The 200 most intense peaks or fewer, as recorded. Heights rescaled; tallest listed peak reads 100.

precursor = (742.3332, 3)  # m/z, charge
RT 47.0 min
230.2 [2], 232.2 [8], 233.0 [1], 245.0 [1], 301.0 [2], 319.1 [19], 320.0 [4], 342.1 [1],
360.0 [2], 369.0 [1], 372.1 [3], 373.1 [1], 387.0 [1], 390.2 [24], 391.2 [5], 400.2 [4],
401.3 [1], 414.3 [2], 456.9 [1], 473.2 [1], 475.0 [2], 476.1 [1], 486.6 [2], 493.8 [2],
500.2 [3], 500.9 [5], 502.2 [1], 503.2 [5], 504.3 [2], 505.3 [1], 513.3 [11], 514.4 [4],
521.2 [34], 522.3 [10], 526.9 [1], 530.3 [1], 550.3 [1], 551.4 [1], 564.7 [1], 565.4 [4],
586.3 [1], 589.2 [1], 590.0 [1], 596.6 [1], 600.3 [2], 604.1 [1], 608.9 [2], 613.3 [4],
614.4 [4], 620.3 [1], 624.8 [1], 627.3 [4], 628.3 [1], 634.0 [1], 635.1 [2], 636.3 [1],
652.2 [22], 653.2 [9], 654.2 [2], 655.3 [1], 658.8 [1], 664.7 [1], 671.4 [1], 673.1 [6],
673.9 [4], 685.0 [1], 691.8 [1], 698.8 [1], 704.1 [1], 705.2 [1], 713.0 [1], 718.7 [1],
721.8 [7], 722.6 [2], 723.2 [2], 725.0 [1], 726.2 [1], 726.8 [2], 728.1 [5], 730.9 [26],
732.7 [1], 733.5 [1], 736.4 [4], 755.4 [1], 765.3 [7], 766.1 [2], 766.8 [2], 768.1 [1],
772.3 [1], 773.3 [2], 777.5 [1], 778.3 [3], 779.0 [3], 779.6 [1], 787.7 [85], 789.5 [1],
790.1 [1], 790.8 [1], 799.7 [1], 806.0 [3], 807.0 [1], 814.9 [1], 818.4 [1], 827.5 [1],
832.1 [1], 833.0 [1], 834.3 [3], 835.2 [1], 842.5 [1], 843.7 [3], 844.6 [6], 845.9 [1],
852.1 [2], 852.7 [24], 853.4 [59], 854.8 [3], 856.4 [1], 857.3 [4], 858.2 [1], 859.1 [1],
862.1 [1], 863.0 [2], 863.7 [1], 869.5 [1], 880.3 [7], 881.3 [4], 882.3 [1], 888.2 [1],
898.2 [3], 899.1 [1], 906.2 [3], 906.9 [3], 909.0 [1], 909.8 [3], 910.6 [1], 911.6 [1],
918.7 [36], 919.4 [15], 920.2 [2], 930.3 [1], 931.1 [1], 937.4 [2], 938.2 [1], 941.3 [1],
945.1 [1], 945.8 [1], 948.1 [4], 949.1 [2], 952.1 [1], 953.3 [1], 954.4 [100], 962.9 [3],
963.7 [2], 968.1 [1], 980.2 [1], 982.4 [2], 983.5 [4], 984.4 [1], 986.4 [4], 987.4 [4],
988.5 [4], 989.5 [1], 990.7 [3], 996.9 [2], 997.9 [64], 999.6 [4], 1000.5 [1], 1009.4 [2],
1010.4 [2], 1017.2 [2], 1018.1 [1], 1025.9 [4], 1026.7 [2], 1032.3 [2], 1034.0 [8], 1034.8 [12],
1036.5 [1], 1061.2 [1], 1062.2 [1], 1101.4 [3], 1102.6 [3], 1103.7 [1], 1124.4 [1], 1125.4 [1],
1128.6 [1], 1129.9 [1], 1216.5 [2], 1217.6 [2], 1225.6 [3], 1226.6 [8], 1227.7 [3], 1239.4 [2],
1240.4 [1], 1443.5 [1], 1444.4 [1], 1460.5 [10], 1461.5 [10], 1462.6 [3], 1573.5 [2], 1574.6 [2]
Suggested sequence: [TMT6plex]-GIINDDEDDEDLMMASGR
Match confidence: 99%
Mods: a TMT 6/10/11-plex tag on the N-terminus
Chemical formula: C86[13C]4H146N23[15N]O37S2
Monoisotopic mass: 2223.9827 Da
Mass error: -2.2 ppm
Bond coverage: 14 of 17
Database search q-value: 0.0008
Observed mass: 2223.978 Da
Peak identities:
| m/z | ion |
|---|---|
| 232.2 | y2 |
| 319.1 | y3 |
| 390.2 | y4 |
| 391.2 | y4 13C |
| 400.2 | b2 |
| 401.3 | b2 13C |
| 503.2 | y5-H2O |
| 504.3 | y5-H2O 13C |
| 513.3 | b3 |
| 514.4 | b3 13C |
| 521.2 | y5 |
| 522.3 | y5 13C |
| 627.3 | b4 |
| 628.3 | b4 13C |
| 652.2 | y6 |
| 653.2 | y6 13C |
| 721.8 | b11-H2O 2+ |
| 730.9 | b11 2+ |
| 765.3 | y7 |
| 766.1 | y7 13C |
| 778.3 | b12-H2O 2+ |
| 787.7 | b12 2+ |
| 852.7 | b13 2+ |
| 880.3 | y8 |
| 881.3 | y8 13C |
| 918.7 | b14 2+ |
| 986.4 | b7 |
| 997.9 | b16 2+ |
| 1025.9 | b17 2+ |
| 1101.4 | b8 |
| 1216.5 | b9 |
| 1217.6 | b9 13C |
| 1460.5 | b11 |
| 1461.5 | b11 13C |

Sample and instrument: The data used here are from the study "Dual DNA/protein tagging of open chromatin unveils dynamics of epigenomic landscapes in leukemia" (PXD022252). Sample species: Homo sapiens. Sample conditions: material: nuclear lysate; extract: streptavidin enrichment of biotin-tagged chromatin proteins. Enzyme used for proteolysis: trypsin. The fragmentation method was CID, and the measurements were made on LTQ Orbitrap. Fragment masses are of low resolution, good to about 0.5 m/z.